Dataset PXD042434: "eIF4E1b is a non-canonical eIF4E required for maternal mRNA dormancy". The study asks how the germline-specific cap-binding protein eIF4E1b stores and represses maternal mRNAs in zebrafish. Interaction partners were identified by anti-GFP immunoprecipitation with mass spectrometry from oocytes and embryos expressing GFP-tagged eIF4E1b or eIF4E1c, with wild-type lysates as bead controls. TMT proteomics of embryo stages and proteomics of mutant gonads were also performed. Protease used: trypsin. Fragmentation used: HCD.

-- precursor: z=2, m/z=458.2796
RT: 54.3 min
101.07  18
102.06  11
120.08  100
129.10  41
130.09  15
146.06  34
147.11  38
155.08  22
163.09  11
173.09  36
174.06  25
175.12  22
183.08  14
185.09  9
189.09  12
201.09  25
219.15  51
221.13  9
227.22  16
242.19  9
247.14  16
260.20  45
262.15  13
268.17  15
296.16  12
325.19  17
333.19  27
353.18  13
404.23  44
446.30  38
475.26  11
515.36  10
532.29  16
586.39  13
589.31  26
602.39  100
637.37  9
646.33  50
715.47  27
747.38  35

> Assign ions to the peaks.
  147.11 y1 +K
  260.20 y2 +L
  446.30 y4 +SV
  602.39 y6 +GV
  715.47 y7 +I
  201.09 b2 +EA
  129.10 y1-18
  130.09 y1-17
  242.19 y2-18
  183.08 b2-18
  296.16 b3-18
  353.18 b4-18
  102.06 a1
  173.09 a2

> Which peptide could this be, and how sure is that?
EAIGVSVLK
Certainty: 0.99
Alternative assignments: none

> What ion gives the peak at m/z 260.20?
The ion y2 accounts for m/z 260.20: the last 2 residues (LK), charge 1+.

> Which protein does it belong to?
All-trans-retinol 13,14-reductase (retsat, Q5BLE8), residues 325 to 333 (shared; other genes: 1).

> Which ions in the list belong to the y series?
y1, y2, y4, y6 and y7.